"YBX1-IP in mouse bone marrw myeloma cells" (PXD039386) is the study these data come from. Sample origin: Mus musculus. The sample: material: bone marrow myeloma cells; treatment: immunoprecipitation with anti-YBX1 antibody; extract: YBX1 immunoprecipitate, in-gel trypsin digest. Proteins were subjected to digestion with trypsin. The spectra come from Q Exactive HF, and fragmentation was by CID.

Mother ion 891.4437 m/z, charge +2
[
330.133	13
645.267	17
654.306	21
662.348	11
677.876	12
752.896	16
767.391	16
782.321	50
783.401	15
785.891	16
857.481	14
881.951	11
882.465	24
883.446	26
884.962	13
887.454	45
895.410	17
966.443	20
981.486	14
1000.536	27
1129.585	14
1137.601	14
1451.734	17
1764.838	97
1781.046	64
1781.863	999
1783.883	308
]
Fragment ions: 887.454 (y8), 1000.536 (y9), 1137.601 (y10), 1451.734 (y13), 645.267 (b5), 782.321 (b6), 895.410 (b7), 966.443 (b8), 1781.863 (prec)
Peptide call: [Carbamidomethyl]-C[Carbamidomethyl]LENAHLAQALEAER, 0.30